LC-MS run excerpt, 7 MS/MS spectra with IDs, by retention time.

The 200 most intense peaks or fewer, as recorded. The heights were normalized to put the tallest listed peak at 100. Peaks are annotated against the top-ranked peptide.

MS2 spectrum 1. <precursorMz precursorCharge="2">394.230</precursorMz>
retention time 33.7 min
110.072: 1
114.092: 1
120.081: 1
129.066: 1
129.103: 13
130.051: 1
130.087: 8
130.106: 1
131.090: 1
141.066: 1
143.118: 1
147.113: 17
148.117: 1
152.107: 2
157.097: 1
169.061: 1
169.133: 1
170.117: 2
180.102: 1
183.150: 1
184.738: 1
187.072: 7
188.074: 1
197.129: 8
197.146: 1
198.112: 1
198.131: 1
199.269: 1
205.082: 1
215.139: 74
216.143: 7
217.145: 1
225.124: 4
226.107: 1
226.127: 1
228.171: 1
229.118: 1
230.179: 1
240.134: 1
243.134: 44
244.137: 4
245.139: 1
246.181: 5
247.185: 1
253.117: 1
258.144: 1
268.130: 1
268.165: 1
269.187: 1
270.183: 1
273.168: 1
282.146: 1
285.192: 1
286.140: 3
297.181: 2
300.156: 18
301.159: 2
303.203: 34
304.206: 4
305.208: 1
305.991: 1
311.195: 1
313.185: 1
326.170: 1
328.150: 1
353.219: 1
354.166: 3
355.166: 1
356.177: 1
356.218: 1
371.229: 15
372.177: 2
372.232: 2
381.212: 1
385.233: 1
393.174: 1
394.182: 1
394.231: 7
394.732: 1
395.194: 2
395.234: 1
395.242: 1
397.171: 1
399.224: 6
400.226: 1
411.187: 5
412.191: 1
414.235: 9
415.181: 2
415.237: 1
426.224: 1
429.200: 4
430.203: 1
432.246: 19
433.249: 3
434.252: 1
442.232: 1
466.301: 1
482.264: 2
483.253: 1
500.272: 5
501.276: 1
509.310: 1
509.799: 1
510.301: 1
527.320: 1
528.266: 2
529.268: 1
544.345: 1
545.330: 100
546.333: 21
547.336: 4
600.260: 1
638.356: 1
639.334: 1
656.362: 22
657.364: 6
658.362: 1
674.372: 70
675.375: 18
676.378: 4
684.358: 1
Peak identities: y5 545.330; a2 215.139; y6 674.372; b2 243.134; y3 303.203; y6-18 656.362; y5 iso1 546.333; y4 432.246; int LQ(+0.98)G 300.156; y6 iso1 675.375; y1 147.113; y1-18 129.103; y4-18 414.235; y1-17 130.087; prec^2 394.231; a2 iso1 216.143; int Q(+0.98)G 187.072; int LQ(+0.98)GV 399.224; y6-18 iso1 657.364; y2 246.181; b2-18 225.124; int ELQ(+0.98)G 429.200; b2 iso1 244.137; y6 iso2 676.378; y5 iso2 547.336; y3 iso1 304.206; int Q(+0.98)GV 286.140; y4 iso1 433.249; int ELQ(+0.98)-18 354.166; int LQ(+0.98)G iso1 301.159; int ELQ(+0.98) 372.177; y4-18 iso1 415.237; b3 356.218; int GV 157.097; int LQ(+0.98)GV iso1 400.226; y2-18 228.171; y1 iso1 148.117; int ELQ(+0.98)G iso1 430.203; y1-18 iso1 130.106; y2 iso1 247.185; y5^2 273.168; y6-18 iso2 658.362; a2 iso2 217.145; y4 iso2 434.252; y3 iso2 305.208; b2-18 iso1 226.127; b2 iso2 245.139; y1-17 iso1 131.090; y3-18 285.192; prec^2 iso1 394.732; int Q(+0.98)G iso1 188.074
Plausible peptides:
* LELQ(+0.98)GVK 0.90
Order not shown by the fragments: none

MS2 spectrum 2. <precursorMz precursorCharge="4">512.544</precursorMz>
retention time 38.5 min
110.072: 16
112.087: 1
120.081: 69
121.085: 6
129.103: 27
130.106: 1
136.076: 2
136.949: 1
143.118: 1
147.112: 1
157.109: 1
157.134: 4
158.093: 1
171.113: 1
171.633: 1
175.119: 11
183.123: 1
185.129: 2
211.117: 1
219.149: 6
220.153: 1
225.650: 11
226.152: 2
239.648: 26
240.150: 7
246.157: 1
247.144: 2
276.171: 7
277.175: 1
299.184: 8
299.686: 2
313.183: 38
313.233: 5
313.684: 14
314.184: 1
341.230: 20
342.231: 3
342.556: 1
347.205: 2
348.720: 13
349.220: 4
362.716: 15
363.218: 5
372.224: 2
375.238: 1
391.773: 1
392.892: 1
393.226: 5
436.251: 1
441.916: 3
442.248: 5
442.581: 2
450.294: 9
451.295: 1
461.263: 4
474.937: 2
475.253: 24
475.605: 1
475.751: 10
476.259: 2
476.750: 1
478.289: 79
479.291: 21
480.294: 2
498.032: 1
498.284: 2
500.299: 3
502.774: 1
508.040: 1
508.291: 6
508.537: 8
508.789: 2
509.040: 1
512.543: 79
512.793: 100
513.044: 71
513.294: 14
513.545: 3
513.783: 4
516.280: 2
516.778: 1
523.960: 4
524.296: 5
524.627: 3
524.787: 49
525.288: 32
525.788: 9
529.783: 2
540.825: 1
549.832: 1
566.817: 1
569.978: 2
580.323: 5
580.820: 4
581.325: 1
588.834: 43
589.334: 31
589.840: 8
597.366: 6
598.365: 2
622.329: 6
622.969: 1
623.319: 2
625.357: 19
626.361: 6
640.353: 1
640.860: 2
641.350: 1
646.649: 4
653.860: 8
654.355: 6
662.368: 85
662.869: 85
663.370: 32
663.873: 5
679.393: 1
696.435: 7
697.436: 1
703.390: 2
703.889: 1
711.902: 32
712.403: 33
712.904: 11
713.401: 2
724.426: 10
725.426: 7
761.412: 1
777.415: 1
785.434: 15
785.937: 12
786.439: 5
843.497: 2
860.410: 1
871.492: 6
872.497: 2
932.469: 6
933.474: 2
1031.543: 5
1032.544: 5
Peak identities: prec^4 iso1 512.793; y11^2 662.368; y11^2 iso1 662.869; b4 478.289; prec^4 512.543; prec^4 iso2 513.044; Imm-F 120.081; y9^2 524.787; y10^2 588.834; b5^2 313.183; y12^2 iso1 712.403; y9^2 iso1 525.288; y11^2 iso2 663.370; y12^2 711.902; y10^2 iso1 589.334; b4^2 239.648; y8^2 475.253; b4 iso1 479.291; b3 341.230; b5 625.357; Imm-H 110.072; b6^2 362.716; y13^2 785.434; b5^2 iso1 313.684; prec^4 iso3 513.294; y13^2 iso1 785.937; y1 175.119; y12^2 iso2 712.904; b6 724.426; y8^2 iso1 475.751; a4 450.294; y9^2 iso2 525.788; y10^2 iso2 589.840; prec-17^4 iso1 508.537; y11-17^2 653.860; b6 iso1 725.426; int FK 276.171; a6 696.435; b4^2 iso1 240.150; int FV-28 219.149; b7 871.492; y8-17 932.469; b5 iso1 626.361; y5 622.329; Imm-F iso1 121.085; prec-17^4 508.291; a5 597.366; y9-17 iso1 1032.544; y10-17^2 580.323; y13^3 iso1 524.296; a3 313.233; b6^2 iso1 363.218; y11^3 iso1 442.248; y9-17 1031.543; y13^2 iso2 786.439; y11^2 iso3 663.873; y13^3 523.960; y10-17^2 iso1 580.820; b4-17 461.263; int AL-28 157.134; y11^3 441.916; y13^3 iso2 524.627; b8^2 500.299; b3 iso1 342.231; a5 iso1 598.365; prec-17^4 iso2 508.789; int AL 185.129; b7 iso1 872.497; y12-17^2 703.390; y12^3 474.937; y11^3 iso2 442.581; int FV 247.144; b4 iso2 480.294; y12^2 iso3 713.401; y3 347.205; a7 843.497; y8-17 iso1 933.474; y10-17^2 iso2 581.325; a6 iso1 697.436; prec-17^4 iso3 509.040; b7^2 436.251; y10^3 392.892; y1-17 158.093; b5^2 iso2 314.184; y6-17 761.412; Imm-R-17 112.087; b9-18^2 540.825; y12-17^2 iso1 703.889; b9^2 549.832; y2 246.157; int VFK 375.238; a4 iso1 451.295; prec-18^4 508.040; int FK iso1 277.175; b2-17 211.117; int FV-28 iso1 220.153; y1-18 157.109
Plausible peptides:
* RALHFVFKVGNRFQTAR 0.99
Order not shown by the fragments: R1-L3, G10-R12, F13-Q14

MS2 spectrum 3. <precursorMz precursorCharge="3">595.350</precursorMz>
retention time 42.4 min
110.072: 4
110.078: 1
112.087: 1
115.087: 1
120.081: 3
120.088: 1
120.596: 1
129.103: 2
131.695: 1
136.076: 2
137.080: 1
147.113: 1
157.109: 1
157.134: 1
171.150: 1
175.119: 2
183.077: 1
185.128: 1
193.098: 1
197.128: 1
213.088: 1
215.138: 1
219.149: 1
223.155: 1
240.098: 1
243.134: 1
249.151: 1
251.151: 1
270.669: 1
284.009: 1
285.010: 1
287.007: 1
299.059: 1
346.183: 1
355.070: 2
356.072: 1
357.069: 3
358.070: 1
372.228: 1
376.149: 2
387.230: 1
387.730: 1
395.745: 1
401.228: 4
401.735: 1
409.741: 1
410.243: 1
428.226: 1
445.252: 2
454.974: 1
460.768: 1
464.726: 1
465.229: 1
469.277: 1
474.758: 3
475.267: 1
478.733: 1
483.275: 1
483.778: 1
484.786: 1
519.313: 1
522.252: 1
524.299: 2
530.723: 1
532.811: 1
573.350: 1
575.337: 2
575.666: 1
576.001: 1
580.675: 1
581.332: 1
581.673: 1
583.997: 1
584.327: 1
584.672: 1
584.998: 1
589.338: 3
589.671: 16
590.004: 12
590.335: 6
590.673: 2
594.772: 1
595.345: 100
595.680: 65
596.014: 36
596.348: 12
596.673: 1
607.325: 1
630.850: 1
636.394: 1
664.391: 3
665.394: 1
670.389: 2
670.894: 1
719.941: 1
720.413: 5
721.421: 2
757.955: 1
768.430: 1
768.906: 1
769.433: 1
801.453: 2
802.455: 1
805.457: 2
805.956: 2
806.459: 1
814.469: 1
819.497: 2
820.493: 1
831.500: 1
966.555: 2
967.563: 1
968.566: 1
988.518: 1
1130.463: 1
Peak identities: prec^3 595.345; prec^3 iso1 595.680; prec^3 iso2 596.014; prec-17^3 589.671; prec^3 iso3 596.348; prec-17^3 iso1 590.004; prec-17^3 iso2 590.335; y6 720.413; b7-17^2 401.228; Imm-H 110.072; prec-18^3 589.338; b6-17 664.391; b8-17^2 474.758; Imm-F 120.081; y1 175.119; y7 819.497; b11^2 670.389; b14^2 805.457; y4 445.252; b14^2 iso1 805.956; prec-17^3 iso3 590.673; y8 966.555; b9-17^2 524.299; y6 iso1 721.421; b7-17 801.453; y5 573.350; b11^2 iso1 670.894; b8^2 483.275; y7 iso1 820.493; y7-17^2 401.735; b7^2 409.741; b8^2 iso1 483.778; int LH 251.151; b14^2 iso2 806.459; int AL-28 157.134; y3 346.183; b7-17 iso1 802.455; b9^2 532.811; y8-17^2 475.267; b6-17 iso1 665.394; int LH-28 223.155; y8 iso1 967.563; b7^2 iso1 410.243; b4^2 249.151; y4-17 428.226; int AL 185.128; Imm-R-17 112.087; y1-18 157.109
Plausible peptides:
* (+42.01)-AARRALHFVFKVGNR 0.90
Order not shown by the fragments: A1-R4, A5-H7, G13-N14

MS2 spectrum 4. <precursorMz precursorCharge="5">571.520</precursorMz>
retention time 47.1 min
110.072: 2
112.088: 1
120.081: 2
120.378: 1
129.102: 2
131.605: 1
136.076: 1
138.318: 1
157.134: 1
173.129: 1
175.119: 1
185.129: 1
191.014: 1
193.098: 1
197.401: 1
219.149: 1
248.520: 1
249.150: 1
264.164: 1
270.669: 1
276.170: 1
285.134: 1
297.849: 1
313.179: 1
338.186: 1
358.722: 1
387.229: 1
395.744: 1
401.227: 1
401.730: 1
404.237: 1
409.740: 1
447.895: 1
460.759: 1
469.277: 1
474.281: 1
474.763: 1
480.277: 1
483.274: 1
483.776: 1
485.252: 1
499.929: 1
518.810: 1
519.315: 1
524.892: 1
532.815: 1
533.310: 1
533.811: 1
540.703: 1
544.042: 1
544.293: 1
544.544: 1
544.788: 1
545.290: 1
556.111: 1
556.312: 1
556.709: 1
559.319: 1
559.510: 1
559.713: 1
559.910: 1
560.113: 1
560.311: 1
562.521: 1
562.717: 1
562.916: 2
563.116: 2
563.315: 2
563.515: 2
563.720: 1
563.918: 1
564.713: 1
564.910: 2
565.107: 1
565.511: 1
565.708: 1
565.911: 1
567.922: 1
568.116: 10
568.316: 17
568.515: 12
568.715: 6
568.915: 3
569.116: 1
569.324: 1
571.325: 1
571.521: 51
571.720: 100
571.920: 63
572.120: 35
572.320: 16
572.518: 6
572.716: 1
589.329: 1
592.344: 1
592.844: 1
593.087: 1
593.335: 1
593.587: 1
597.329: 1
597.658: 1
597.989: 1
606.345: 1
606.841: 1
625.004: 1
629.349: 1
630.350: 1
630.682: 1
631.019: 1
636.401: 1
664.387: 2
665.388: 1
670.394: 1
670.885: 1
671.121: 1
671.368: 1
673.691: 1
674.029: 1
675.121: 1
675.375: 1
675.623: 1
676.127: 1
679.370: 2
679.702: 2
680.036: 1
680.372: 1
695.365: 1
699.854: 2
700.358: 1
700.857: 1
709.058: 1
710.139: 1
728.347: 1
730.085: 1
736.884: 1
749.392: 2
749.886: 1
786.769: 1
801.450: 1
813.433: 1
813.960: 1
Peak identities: prec^5 iso1 571.720; prec^5 iso2 571.920; prec^5 571.521; prec^5 iso3 572.120; prec-17^5 iso1 568.316; prec-17^5 iso2 568.515; prec-17^5 568.116; prec-17^5 iso3 568.715; y11-17^2 699.854; b6-17 664.387; y16^3 679.370; y16^3 iso1 679.702; Imm-H 110.072; y12-17^2 749.392; Imm-F 120.081; y15^3 630.350; y14^3 597.329; y11-17^2 iso1 700.358; y15^3 iso1 630.682; y8^2 544.788; y16^3 iso2 680.036; b11^2 670.394; b9^2 532.815; prec-18^5 567.922; b7^2 409.740; y14^3 iso1 597.658; y15^3 iso2 631.019; b10^2 606.345; b8^2 483.274; y3 485.252; y11-17^2 iso2 700.857; Imm-Y 136.076; b8-17^2 474.763; y16^3 iso3 680.372; b7-17^2 401.227; y1 175.119; y6 813.433; b7-17^2 iso1 401.730; b6-17 iso1 665.388; y8^2 iso1 545.290; b10^2 iso1 606.841; b8^2 iso1 483.776; b7-17 801.450; y5-17 695.365; y14^3 iso2 597.989; b12^3 480.277; Imm-R-17 112.088; b4^2 249.150; y2 338.186
Plausible peptides:
* (+42.01)-AARRALHFVFKVGNRFQTARFYR 0.99
Order not shown by the fragments: A1-R4, A5-H7, G13-R15, F16-Q17, T18-R20

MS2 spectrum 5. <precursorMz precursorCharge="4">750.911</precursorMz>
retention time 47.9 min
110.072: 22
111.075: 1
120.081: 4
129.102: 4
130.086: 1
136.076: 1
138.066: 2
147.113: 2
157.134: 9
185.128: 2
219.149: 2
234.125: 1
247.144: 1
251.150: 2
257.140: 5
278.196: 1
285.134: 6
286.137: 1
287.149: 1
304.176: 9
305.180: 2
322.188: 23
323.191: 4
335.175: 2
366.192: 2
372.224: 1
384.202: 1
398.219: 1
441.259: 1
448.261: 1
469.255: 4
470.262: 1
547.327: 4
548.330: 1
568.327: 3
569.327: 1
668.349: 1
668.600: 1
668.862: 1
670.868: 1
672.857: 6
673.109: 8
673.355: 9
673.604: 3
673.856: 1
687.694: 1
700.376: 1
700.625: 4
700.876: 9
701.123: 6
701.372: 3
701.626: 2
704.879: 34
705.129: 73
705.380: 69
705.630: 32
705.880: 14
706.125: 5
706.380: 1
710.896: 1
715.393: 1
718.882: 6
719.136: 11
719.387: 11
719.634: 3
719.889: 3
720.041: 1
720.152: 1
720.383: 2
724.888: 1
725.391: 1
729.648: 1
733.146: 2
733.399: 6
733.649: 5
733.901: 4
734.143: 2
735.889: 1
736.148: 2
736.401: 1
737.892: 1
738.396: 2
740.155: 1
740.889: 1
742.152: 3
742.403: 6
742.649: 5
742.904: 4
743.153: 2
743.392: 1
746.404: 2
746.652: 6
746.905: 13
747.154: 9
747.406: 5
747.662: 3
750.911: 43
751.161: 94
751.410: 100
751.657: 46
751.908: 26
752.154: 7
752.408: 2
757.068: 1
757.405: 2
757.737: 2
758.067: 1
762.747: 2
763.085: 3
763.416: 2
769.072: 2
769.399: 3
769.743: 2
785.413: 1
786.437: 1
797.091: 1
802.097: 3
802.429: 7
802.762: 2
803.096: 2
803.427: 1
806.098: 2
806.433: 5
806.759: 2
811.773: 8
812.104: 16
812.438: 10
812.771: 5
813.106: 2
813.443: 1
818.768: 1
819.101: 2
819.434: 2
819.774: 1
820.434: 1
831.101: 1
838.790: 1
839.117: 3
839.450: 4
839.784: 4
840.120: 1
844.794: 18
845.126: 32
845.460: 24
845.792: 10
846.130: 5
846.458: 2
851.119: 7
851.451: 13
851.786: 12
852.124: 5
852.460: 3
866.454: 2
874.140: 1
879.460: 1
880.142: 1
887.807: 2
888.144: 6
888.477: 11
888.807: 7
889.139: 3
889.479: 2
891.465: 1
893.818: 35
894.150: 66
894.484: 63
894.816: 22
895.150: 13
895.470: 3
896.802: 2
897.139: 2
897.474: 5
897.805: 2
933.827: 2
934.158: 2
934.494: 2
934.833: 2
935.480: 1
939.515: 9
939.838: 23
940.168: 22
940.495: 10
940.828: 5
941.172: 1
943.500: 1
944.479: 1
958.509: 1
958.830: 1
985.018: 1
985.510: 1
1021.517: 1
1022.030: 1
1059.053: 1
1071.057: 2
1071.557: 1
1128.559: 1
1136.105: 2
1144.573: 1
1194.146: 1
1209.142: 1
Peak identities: prec^4 iso2 751.410; prec^4 iso1 751.161; y23^4 iso1 705.129; y23^4 iso2 705.380; y22^3 iso1 894.150; y22^3 iso2 894.484; prec^4 iso3 751.657; prec^4 750.911; y22^3 893.818; y23^4 704.879; y23^4 iso3 705.630; y21^3 iso1 845.126; y21^3 iso2 845.460; b3 322.188; Imm-H 110.072; y22^3 iso3 894.816; y21^3 844.794; y20^3 iso1 812.104; prec-17^4 iso1 746.905; y21^3 iso3 845.792; y20^3 iso2 812.438; y23^3 939.515; prec-17^4 iso2 747.154; b3-18 304.176; a2 157.134; y20^3 811.773; prec-17^4 746.652; y24^4 iso1 733.399; y24^4 iso2 733.649; y20^3 iso3 812.771; prec-17^4 iso3 747.406; b4 469.255; y5 547.327; y1-18 129.102; b3 iso1 323.191; Imm-F 120.081; y24^4 iso3 733.901; y19^3 iso1 763.085; b5 568.327; b20^3 iso2 819.434; b20^3 iso1 819.101; b2 185.128; y19^3 iso2 763.416; y1 147.113; prec-18^4 746.404; y19^3 762.747; y24^4 733.146; y14^2 866.454; y18-17^2 1071.057; b3-18 iso1 305.180; y3 335.175; a4 441.259; b6 715.393; b20^3 818.768; y1-17 130.086; b4 iso1 470.262; y18^3 720.041; y17-17^2 1021.517; int LHF 398.219; y4 448.261; b5 iso1 569.327; y5 iso1 548.330; y18-17^2 iso1 1071.557; Imm-Y 136.076; b20^3 iso3 819.774; Imm-H iso1 111.075; int HFV 384.202
Plausible peptides:
* ALHFVFKVGNRFQTARFYRDVLGMK 0.90
Order not shown by the fragments: V8-R11, F12-D20, G23-M24

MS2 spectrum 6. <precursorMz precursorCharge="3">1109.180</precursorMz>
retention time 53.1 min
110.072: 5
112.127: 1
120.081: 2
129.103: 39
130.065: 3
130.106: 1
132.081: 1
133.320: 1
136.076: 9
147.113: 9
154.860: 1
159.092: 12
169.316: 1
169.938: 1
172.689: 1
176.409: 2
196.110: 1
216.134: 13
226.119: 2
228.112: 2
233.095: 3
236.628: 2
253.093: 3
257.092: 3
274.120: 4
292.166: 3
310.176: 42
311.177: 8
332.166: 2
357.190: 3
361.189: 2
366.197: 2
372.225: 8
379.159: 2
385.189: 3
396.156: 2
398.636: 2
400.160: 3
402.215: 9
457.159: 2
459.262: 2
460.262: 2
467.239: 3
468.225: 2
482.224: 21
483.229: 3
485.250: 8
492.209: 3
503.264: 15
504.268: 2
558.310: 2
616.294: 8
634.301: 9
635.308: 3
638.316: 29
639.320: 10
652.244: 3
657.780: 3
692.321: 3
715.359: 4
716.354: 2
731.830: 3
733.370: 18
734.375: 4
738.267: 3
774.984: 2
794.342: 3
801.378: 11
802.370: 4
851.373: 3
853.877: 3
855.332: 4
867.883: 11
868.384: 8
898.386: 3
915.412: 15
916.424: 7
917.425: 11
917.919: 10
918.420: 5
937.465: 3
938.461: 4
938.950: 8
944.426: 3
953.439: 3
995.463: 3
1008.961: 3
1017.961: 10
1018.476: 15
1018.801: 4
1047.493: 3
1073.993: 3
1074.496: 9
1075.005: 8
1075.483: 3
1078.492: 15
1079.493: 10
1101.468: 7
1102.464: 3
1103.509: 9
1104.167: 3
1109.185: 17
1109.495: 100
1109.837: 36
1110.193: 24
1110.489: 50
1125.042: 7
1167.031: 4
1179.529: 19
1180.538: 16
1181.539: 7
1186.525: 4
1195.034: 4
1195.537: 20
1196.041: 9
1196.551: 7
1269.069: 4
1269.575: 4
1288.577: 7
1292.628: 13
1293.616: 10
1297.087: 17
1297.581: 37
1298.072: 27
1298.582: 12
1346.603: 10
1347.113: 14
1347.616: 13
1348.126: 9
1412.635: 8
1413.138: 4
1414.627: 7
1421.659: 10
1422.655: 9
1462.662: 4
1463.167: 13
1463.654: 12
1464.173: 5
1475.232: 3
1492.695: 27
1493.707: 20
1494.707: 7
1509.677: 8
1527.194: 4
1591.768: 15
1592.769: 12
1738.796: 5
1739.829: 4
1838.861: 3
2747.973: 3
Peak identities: y2 310.176; y1-18 129.103; y23^2 iso1 1297.581; y6 638.316; y13 1492.695; y23^2 iso2 1298.072; y4 482.224; y13 iso1 1493.707; y10 1179.529; b6 733.370; prec^3 1109.185; y23^2 1297.087; y10 iso1 1180.538; b4 503.264; y14 1591.768; y8 915.412; y9 1078.492; y24^2 iso1 1347.113; y24^2 iso2 1347.616; y26^2 iso1 1463.167; y11 1292.628; int SK 216.134; Imm-W 159.092; y23^2 iso3 1298.582; y14 iso1 1592.769; b16^2 917.425; y7 801.378; b15^2 867.883; y12 1421.659; b16^2 iso1 917.919; y24^2 1346.603; y9 iso1 1079.493; y6 iso1 639.320; Imm-Y 136.076; b5 634.301; y12 iso1 1422.655; y24^2 iso3 1348.126; y1 147.113; b3 402.215; b10-17 1074.496; prec-17^3 1103.509; b4-18 485.250; b5-18 616.294; y2 iso1 311.177; b15^2 iso1 868.384; y23-17^2 1288.577; y13 iso2 1494.707; y10 iso2 1181.539; b16^2 iso2 918.420; Imm-H 110.072; y26^2 1462.662; y16^2 938.461; b2 274.120; b6-18 715.359; b6 iso1 734.375; y21^2 1195.034; y21-17^2 1186.525; b3-17 385.189; y4 iso1 483.229; y8-17 898.386; b8 937.465; int TM 233.095; b14^2 794.342; b19^2 1073.993; b5 iso1 635.308; b17-17^2 944.426; int DHF 400.160; int DH 253.093; y2-18 292.166; int PEDD 457.159; int KTMV 460.262; b4 iso1 504.268; int TYN 379.159; int KTM 361.189; int TMV 332.166; Imm-F 120.081; y1-18 iso1 130.106
Plausible peptides:
* WSKTMVGFGPEDDHFVAELTYNYGVGDYK 0.99
Order not shown by the fragments: W1-S2, G7-F8, G9-D13, G24-V25, G26-D27

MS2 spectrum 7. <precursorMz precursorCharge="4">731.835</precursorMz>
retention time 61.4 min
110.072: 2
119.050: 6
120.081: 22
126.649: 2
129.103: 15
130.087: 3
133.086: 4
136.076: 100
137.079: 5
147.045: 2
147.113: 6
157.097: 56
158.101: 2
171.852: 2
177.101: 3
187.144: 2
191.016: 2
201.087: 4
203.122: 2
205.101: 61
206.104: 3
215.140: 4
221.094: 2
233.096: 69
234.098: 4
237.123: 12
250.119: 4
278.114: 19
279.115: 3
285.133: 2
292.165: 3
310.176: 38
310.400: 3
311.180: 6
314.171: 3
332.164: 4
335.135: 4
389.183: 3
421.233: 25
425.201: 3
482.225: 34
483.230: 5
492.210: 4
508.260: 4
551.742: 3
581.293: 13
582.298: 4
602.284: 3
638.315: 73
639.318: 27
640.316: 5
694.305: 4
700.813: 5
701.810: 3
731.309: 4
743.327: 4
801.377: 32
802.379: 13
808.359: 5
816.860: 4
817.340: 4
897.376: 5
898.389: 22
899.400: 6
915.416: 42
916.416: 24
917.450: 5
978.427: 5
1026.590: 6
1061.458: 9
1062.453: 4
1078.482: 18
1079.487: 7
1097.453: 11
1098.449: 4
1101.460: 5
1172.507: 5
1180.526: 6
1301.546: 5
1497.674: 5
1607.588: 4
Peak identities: Imm-Y 136.076; y6 638.315; b2 233.096; a2 205.101; int VG 157.097; y8 915.416; y2 310.176; y4 482.225; y7 801.377; y6 iso1 639.318; y8 iso1 916.416; Imm-F 120.081; y8-17 898.389; int YN 278.114; y9 1078.482; y1-18 129.103; y5 581.293; y7 iso1 802.379; y9-17 1061.458; y9 iso1 1079.487; y1 147.113; y8-17 iso1 899.400; y2 iso1 311.180; y4 iso1 483.230; Imm-Y iso1 137.079; b21^2 1172.507; y6 iso2 640.316; int YN-28 250.119; y9-17 iso1 1062.453; int LT 215.140; y5 iso1 582.298; int AE 201.087; int NYG 335.135; b15^2 816.860; b3 332.164; b14-18^2 743.327; b2 iso1 234.098; y1-17 130.087; y2-18 292.165; b4 389.183; a2 iso1 206.104; y3 425.201; int YN iso1 279.115; int AEL 314.171; int HF 285.133; int LT-28 187.144; int YG 221.094; int VG iso1 158.101; Imm-H 110.072
Plausible peptides:
* TMVGFGPEDDHFVAELTYNYGVGDYK 0.99
Order not shown by the fragments: T1-M2, F5-E15, L16-T17

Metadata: Taxon: Homo sapiens. The peptides result from digestion with trypsin. Precursors were fragmented using HCD.